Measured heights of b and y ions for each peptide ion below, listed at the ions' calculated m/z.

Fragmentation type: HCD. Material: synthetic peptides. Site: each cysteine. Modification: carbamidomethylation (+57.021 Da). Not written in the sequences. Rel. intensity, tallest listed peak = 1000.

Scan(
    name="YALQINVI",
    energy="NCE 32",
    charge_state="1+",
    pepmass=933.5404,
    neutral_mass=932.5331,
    peaks=[
    (231.1703, 60, "y2"),
    (235.1077, 1000, "b2"),
    (348.1918, 640, "b3"),
    (476.2504, 640, "b4"),
    (589.3344, 180, "b5"),
    (703.3774, 110, "b6"),
    (802.4457, 120, "b7")
]
)

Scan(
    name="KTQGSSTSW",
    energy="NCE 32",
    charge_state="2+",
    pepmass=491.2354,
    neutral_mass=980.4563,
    peaks=[
    (205.0972, 1000, "y1"),
    (230.1499, 40, "b2"),
    (292.1292, 540, "y2"),
    (358.2085, 50, "b3"),
    (415.2299, 30, "b4"),
    (502.2620, 100, "b5"),
    (589.2940, 90, "b6"),
    (690.3417, 210, "b7"),
    (777.3737, 420, "b8")
]
)

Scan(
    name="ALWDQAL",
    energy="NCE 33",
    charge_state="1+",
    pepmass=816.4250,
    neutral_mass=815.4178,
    peaks=[
    (132.1019, 490, "y1"),
    (185.1284, 843, "b2"),
    (203.1390, 118, "y2"),
    (331.1976, 412, "y3"),
    (371.2078, 686, "b3"),
    (486.2347, 1000, "b4"),
    (614.2933, 765, "b5"),
    (632.3038, 216, "y5"),
    (685.3304, 686, "b6")
]
)

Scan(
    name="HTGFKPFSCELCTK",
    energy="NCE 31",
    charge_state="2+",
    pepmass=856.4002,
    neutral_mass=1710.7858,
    peaks=[
    (147.1128, 110, "y1"),
    (239.1139, 930, "b2"),
    (248.1605, 280, "y2"),
    (296.1353, 100, "b3"),
    (408.1911, 440, "y3"),
    (443.2037, 290, "b4"),
    (521.2752, 180, "y4"),
    (522.7281, 10, "y8^2+"),
    (571.2987, 320, "b5"),
    (596.2662, 80, "b10^2+"),
    (635.3019, 70, "y10^2+"),
    (650.3178, 90, "y5"),
    (652.8082, 60, "b11^2+"),
    (732.8235, 30, "b12^2+"),
    (737.3469, 20, "y12^2+"),
    (783.3474, 10, "b13^2+"),
    (787.8707, 150, "y13^2+"),
    (810.3484, 90, "y6"),
    (815.4199, 60, "b7"),
    (897.3805, 160, "y7"),
    (902.4519, 20, "b8"),
    (1044.4489, 90, "y8"),
    (1062.4825, 10, "b9"),
    (1141.5016, 1000, "y9"),
    (1191.5251, 70, "b10"),
    (1269.5966, 160, "y10"),
    (1304.6093, 100, "b11"),
    (1416.6650, 40, "y11"),
    (1464.6399, 40, "b12"),
    (1473.6865, 240, "y12"),
    (1574.7341, 80, "y13")
]
)

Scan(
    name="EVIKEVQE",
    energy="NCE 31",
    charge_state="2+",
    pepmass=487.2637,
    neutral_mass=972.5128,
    peaks=[
    (148.0604, 1000, "y1"),
    (229.1183, 381, "b2"),
    (276.1190, 134, "y2"),
    (470.2973, 289, "b4"),
    (599.3399, 144, "b5"),
    (632.3250, 371, "y5"),
    (698.4083, 268, "b6"),
    (745.4091, 691, "y6")
]
)

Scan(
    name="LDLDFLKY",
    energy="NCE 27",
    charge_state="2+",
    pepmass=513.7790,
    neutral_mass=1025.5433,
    peaks=[
    (182.0812, 1000, "y1"),
    (229.1183, 900, "b2"),
    (310.1761, 310, "y2"),
    (342.2024, 200, "b3"),
    (399.7234, 130, "y6^2+"),
    (423.2602, 130, "y3"),
    (570.3286, 130, "y4"),
    (604.2977, 110, "b5"),
    (685.3555, 720, "y5"),
    (717.3818, 190, "b6"),
    (798.4396, 980, "y6"),
    (845.4767, 130, "b7"),
    (913.4666, 760, "y7")
]
)

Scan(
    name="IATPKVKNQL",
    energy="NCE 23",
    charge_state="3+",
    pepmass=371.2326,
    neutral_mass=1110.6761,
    peaks=[
    (132.1019, 60, "y1"),
    (185.1284, 140, "b2"),
    (260.1605, 10, "y2"),
    (286.1761, 20, "b3"),
    (365.2345, 130, "y6^2+"),
    (374.2034, 20, "y3"),
    (413.7609, 740, "y7^2+"),
    (464.2847, 570, "y8^2+"),
    (490.7980, 1000, "b9^2+"),
    (499.8033, 1000, "y9^2+"),
    (502.2984, 50, "y4"),
    (511.3239, 20, "b5"),
    (601.3668, 90, "y5"),
    (729.4617, 40, "y6"),
    (826.5145, 140, "y7")
]
)

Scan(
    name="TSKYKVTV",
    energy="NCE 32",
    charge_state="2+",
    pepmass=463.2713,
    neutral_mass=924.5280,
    peaks=[
    (118.0863, 350, "y1"),
    (189.0870, 280, "b2"),
    (219.1339, 1000, "y2"),
    (354.2080, 170, "b6^2+"),
    (369.2314, 310, "y6^2+"),
    (404.7318, 260, "b7^2+"),
    (412.7475, 280, "y7^2+"),
    (446.2973, 270, "y4"),
    (480.2453, 280, "b4"),
    (608.3402, 130, "b5"),
    (609.3607, 590, "y5"),
    (707.4086, 560, "b6"),
    (737.4556, 500, "y6"),
    (808.4564, 140, "b7")
]
)

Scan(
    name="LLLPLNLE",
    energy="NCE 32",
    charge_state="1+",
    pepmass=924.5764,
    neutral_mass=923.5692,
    peaks=[
    (227.1754, 250, "b2"),
    (261.1445, 40, "y2"),
    (340.2595, 70, "b3"),
    (375.1874, 140, "y3"),
    (437.3122, 90, "b4"),
    (488.2715, 40, "y4"),
    (550.3963, 30, "b5"),
    (585.3243, 1000, "y5"),
    (664.4392, 120, "b6"),
    (698.4083, 160, "y6"),
    (777.5233, 40, "b7")
]
)

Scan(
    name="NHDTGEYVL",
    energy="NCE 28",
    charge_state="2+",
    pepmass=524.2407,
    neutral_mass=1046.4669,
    peaks=[
    (132.1019, 190, "y1"),
    (231.1703, 110, "y2"),
    (252.1091, 60, "b2"),
    (327.6275, 30, "b6^2+"),
    (367.1360, 30, "b3"),
    (409.1592, 40, "b7^2+"),
    (468.1837, 30, "b4"),
    (525.2052, 30, "b5"),
    (654.2478, 500, "b6"),
    (817.3111, 1000, "b7"),
    (916.3795, 220, "b8")
]
)

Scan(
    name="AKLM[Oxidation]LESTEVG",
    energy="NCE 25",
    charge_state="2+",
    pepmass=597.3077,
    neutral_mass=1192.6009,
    peaks=[
    (175.1077, 280, "y2"),
    (200.1394, 20, "b2"),
    (304.1503, 20, "y3"),
    (445.7362, 10, "b8^2+"),
    (460.2588, 40, "b4"),
    (510.2575, 190, "b9^2+"),
    (559.7917, 80, "b10^2+"),
    (573.3429, 50, "b5"),
    (702.3855, 90, "b6"),
    (789.4175, 40, "b7"),
    (890.4652, 90, "b8"),
    (1019.5078, 1000, "b9")
]
)

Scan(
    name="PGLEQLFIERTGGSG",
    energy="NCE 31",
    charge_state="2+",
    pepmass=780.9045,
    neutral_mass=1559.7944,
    peaks=[
    (155.0815, 440, "b2"),
    (163.0713, 30, "y2"),
    (220.0928, 20, "y3"),
    (268.1656, 410, "b3"),
    (277.1143, 20, "y4"),
    (378.1619, 30, "y5"),
    (397.2082, 510, "b4"),
    (462.2327, 20, "y9^2+"),
    (525.2667, 310, "b5"),
    (534.2631, 230, "y6"),
    (592.3271, 50, "b10^2+"),
    (638.3508, 280, "b6"),
    (642.8510, 50, "b11^2+"),
    (663.3057, 380, "y7"),
    (671.3617, 30, "b12^2+"),
    (699.8724, 20, "b13^2+"),
    (743.3884, 60, "b14^2+"),
    (776.3897, 470, "y8"),
    (785.4192, 120, "b7"),
    (898.5033, 50, "b8"),
    (923.4581, 1000, "y9"),
    (1027.5459, 30, "b9"),
    (1036.5422, 580, "y10"),
    (1164.6007, 440, "y11"),
    (1183.6470, 20, "b10"),
    (1293.6433, 280, "y12"),
    (1406.7274, 60, "y13"),
    (1463.7489, 110, "y14")
]
)